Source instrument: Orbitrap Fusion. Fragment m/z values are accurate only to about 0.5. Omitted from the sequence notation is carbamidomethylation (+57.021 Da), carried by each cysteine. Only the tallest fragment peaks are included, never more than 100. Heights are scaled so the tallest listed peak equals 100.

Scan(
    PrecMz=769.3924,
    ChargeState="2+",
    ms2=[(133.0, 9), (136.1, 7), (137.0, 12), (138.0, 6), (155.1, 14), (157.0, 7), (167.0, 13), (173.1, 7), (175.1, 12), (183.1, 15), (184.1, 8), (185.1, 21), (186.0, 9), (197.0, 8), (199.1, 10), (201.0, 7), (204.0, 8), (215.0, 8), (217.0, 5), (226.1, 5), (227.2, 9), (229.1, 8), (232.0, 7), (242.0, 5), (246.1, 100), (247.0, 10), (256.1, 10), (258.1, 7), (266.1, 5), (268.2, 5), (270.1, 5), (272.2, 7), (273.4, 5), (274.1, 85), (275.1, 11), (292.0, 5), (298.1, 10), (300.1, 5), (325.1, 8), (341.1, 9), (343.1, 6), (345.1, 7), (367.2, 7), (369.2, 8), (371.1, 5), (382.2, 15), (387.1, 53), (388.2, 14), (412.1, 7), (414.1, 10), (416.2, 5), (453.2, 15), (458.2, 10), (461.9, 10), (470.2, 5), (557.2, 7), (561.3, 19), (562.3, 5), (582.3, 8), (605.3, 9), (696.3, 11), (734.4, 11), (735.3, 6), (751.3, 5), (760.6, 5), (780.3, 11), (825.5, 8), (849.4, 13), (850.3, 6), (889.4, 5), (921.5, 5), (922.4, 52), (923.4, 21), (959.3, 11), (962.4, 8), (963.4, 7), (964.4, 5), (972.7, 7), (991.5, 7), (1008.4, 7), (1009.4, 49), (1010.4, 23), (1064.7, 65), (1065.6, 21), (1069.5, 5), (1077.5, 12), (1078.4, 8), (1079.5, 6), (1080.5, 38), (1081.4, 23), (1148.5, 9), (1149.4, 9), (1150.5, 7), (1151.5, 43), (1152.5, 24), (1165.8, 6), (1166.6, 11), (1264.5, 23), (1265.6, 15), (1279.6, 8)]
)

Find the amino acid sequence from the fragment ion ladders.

The precursor ion at m/z 769.3924 carries charge 2+, so its neutral mass is 1536.770 Da.

y ladder as read from the C-terminus, with water plus a proton (19.018) as the base:
y? 155.1: +136.1 = a stretch that the mass alone does not identify
y? 268.2: +113.1 = L/I
y? 325.1: +56.9 = G
y? 382.2: +57.1 = G
y? 453.2: +71.0 = A
y? 582.3: +129.1 = E
y? 696.3: +114.0 = N
y? 825.5: +129.2 = E
y? 922.4: +96.9 = P
y? 1009.4: +87.0 = S
y? 1080.5: +71.1 = A
y? 1151.5: +71.0 = A
y? 1264.5: +113.0 = L/I
MH+ - last y ion: 273.3 = maybe C(+57.02) + L/I, or S + W; order not shown

Start at 1.007 (a proton) and follow the b series from the N-terminus:
b2 274.1: +273.1 = maybe C(+57.02) + L/I, or S + W; order not shown
b3 387.1: +113.0 = L/I
b4 458.2: +71.1 = A

The steps fix [273.1 Da]LAASPENEAGGL[136.1 Da], where a mass stands for residues that they leave open. Any L could be I.

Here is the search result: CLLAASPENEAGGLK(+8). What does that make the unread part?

273.1 = C(cam)L (calculated 273.115)
136.1 = K(+8) (calculated 136.109)
Total: 1536.770 Da calculated, 1536.770 Da from the precursor.

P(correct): 0.99
Peaks accounted for:
a1 133.0
y1-H2O 137.0
y1 155.1
a2 246.1
b2-H2O 256.1
y2 268.2
b2 274.1
y3 325.1
b3-H2O 369.2
y4 382.2
b3 387.1
b3 iso1 388.2
y5 453.2
b4 458.2
y9++ 461.9
y6 582.3
y7 696.3
y8 825.5
y9 922.4
y9 iso1 923.4
y10-H2O 991.5
y10 1009.4
y10 iso1 1010.4
y11 1080.5
y11 iso1 1081.4
y12 1151.5
y12 iso1 1152.5
y13 1264.5
y13 iso1 1265.6